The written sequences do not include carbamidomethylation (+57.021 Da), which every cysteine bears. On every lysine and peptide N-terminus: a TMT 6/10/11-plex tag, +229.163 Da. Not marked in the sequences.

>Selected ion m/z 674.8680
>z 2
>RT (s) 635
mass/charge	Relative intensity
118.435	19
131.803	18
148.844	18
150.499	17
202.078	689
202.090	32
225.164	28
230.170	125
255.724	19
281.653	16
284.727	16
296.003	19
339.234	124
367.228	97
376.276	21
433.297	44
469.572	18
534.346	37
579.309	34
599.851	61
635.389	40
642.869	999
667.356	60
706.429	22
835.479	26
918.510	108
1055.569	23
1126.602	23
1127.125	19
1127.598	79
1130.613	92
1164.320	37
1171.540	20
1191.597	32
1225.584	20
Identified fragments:
376.276	y1
433.297	y2
534.346	y3
635.389	y4
706.429	y5
835.479	y6
367.228	b1
918.510	y7-CH4SO
579.309	b3-CH4SO
339.234	a1
642.869	precursor-CH4SO++
230.170	tag ion
Matches:
- HM[Oxidation]EATTGK [0.90]
Molecular formula: C51[13C]8H99N13[15N]2O18S | Calculated monoisotopic mass: 1347.7222 Da | Precursor mass error: -0.6 ppm | Backbone bonds with an ion: 7 of 7 | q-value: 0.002

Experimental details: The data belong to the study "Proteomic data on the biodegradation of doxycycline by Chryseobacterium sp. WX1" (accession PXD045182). This sample is of Chryseobacterium sp. P567 origin. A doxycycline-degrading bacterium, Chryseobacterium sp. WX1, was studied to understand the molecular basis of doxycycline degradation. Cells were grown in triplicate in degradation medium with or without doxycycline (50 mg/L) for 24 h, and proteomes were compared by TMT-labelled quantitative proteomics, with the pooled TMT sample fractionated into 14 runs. Experimental condition: strain: WX1; material: cells; time: 24 h; medium: doxycycline degradation medium. The peptides result from digestion with trypsin. Measured on Orbitrap Exploris 480 (HCD).